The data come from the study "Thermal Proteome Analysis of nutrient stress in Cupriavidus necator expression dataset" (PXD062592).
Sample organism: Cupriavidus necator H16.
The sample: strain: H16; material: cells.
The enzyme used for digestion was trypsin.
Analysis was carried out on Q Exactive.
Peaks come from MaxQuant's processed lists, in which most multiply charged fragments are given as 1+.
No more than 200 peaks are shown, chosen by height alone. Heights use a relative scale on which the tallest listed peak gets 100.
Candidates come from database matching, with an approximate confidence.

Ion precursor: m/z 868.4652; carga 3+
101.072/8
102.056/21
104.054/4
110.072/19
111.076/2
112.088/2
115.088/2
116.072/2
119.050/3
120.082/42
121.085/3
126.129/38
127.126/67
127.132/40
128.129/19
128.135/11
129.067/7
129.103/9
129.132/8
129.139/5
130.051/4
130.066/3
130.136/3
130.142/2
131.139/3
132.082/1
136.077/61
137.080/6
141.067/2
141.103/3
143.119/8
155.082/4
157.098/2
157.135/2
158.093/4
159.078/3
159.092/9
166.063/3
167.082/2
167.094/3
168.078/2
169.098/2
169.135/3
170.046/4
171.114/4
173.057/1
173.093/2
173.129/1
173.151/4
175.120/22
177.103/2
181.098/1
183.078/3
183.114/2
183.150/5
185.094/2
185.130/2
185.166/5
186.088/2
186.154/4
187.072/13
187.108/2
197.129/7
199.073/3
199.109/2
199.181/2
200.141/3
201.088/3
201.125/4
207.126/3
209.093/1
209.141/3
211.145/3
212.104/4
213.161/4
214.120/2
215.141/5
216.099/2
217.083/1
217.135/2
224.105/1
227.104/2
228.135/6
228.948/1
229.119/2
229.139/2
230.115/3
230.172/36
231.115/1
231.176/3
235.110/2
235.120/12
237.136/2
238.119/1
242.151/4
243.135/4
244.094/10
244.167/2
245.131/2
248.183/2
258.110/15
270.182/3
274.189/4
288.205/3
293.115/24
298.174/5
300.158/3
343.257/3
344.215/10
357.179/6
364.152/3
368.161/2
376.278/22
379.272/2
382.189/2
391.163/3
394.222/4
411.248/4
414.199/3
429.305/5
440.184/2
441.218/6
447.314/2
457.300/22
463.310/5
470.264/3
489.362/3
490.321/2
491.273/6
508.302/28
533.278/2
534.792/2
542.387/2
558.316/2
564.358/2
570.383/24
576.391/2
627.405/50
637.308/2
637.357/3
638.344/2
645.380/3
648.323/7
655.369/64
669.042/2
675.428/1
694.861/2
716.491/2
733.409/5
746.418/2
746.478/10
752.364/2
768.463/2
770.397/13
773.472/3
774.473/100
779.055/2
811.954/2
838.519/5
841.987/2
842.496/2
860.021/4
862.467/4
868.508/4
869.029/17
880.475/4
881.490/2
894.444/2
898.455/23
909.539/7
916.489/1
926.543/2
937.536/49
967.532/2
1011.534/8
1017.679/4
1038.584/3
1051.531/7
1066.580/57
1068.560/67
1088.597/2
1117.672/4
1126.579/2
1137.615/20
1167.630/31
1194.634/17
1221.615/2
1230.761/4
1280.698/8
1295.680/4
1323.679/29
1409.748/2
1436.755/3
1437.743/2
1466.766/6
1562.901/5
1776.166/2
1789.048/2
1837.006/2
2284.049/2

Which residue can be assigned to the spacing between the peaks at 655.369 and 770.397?
That is a gap of 115.028, so it matches aspartate (D) (residue mass 115.027).

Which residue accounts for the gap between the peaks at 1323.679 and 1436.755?
The gap is 113.076, which matches leucine or isoleucine (L/I), residue mass 113.084.

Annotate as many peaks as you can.
* 175.120 = y1
* 274.189 = y2
* 411.248 = y3
* 508.302 = y4
* 655.369 = y5
* 770.397 = y6
* 898.455 = y7
* 1011.534 = y8
* 1068.560 = y9
* 534.792 = y9(2+)
* 1167.630 = y10
* 1280.698 = y11
* 1409.748 = y12
* 1466.766 = y13
* 344.215 = b1
* 457.300 = b2
* 570.383 = b3
* 627.405 = b4
* 774.473 = b5
* 937.536 = b6
* 1066.580 = b7
* 1137.615 = b8
* 1194.634 = b9
* 1323.679 = b10
* 1436.755 = b11
* 158.093 = y1-NH3
* 394.222 = y3-NH3
* 491.273 = y4-NH3
* 638.344 = y5-NH3
* 441.218 = y7-NH3(2+)
* 1051.531 = y9-NH3
* 429.305 = a2
* 542.387 = a3
* 746.478 = a5
* 909.539 = a6
* 1038.584 = a7
* 1295.680 = a10
* 862.467 = precursor-H2O(3+)
* 129.067 = int AG
* 129.103 = int VG-CO
* 143.119 = int LG-CO
* 157.098 = int VG
* 159.078 = int GE-CO
* 171.114 = int LG
* 173.093 = int EA-CO
* 183.078 = int EA-H2O
* 185.166 = int LV-CO
* 187.072 = int GE
* 201.088 = int EA
* 207.126 = int PH-CO
* 209.141 = int HV-CO
* 213.161 = int LV
* 215.141 = int EL-CO
* 216.099 = int QD-CO
* 217.135 = int FP-CO
* 235.120 = int PH
* 237.136 = int HV
* 242.151 = int IQ
* 243.135 = int EL
* 244.094 = int QD
* 245.131 = int FP
* 258.110 = int EAG
* 270.182 = int LVG
* 293.115 = int YE
* 300.158 = int GEL
* 357.179 = int IQD
* 364.152 = int YEA
* 368.161 = int GFY
* 382.189 = int FPH
* 391.163 = int QDF
* 414.199 = int GIQD
* 440.184 = int FYE
* 101.072 = imm Q
* 102.056 = imm E
* 110.072 = imm H
* 112.088 = imm R-NH3
* 120.082 = imm F
* 136.077 = imm Y
* 230.172 = cleaved tag
* 126.129 = reporter
* 127.126 = reporter
* 127.132 = reporter
* 128.129 = reporter
* 128.135 = reporter
* 129.132 = reporter
* 129.139 = reporter
* 130.136 = reporter
* 130.142 = reporter
* 131.139 = reporter
* 111.076 = imm H M+1
* 121.085 = imm F M+1
* 137.080 = imm Y M+1
* 231.176 = cleaved tag M+1

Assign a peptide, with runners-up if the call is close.
[TMT6plex]-NLLGFYEAGELVGIQDFPHVR
Reliability: very high, 99%

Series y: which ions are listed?
y1, y2, y3, y4, y5, y6, y7, y8, y9, y10, y11, y12 and y13.

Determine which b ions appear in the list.
b1, b2, b3, b4, b5, b6, b7, b8, b9, b10 and b11.

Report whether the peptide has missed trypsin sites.
None were missed.